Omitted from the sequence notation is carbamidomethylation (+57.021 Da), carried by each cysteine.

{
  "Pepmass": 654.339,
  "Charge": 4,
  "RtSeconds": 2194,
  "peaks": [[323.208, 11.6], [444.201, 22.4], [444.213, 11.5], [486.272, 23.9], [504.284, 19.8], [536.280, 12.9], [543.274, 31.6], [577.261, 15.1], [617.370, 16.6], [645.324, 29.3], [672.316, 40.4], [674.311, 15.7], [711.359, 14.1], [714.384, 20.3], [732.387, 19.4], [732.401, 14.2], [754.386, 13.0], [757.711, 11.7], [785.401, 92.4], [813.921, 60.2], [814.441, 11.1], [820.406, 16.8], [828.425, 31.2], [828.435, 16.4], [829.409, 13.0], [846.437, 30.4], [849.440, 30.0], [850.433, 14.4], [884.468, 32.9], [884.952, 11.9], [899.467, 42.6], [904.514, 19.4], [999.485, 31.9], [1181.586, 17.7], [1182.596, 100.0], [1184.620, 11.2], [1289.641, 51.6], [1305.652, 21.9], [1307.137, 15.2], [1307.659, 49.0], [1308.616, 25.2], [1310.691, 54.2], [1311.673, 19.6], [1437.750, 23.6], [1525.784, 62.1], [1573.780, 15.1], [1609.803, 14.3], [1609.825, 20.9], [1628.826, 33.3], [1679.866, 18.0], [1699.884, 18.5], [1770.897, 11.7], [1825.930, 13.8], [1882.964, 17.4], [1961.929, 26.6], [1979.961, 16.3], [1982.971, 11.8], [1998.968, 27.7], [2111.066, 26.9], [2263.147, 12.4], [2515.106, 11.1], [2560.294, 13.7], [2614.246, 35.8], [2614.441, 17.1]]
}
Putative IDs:
* QLVYLDNAATSQKPNSVLEVCHK, probability 99%
Elemental formula: C113H184N32O37S
Bonds covered: 14 of 22
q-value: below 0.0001
Neutral mass: 2613.327 Da
Residues whose order the peaks leave open: Q1-Y4, S11-Q12, P14-S16, C21-K23
Peak assignments: b3-H2O 323.21, y3 444.20, b4-H2O 486.27, b4 504.28, y4 543.27, b5 617.37, y5 672.32, y12-NH3²⁺ 711.36, b6-H2O 714.38, b6 732.39, y13-H2O²⁺ 754.39, y6 785.40, y14²⁺ 813.92, b7-H2O 828.43, b7-NH3 829.41, b7 846.44, y15²⁺ 849.44, y7 884.47, y16²⁺ 884.95, b8-H2O 899.47, y18²⁺ 999.49, y10 1182.60, y11 1310.69, y13 1525.78, y14-NH3 1609.80, y15-H2O 1679.87, y17 1882.96, y18-H2O 1979.96, y19 2111.07

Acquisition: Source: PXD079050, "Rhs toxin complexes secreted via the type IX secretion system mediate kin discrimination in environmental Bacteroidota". Taxonomy: Chryseobacterium nematophagum. Sample details: material: culture supernatant (secreted proteins); time: overnight culture; extract: TCA precipitation. Digestion enzyme: trypsin. Spectra from timsTOF HT.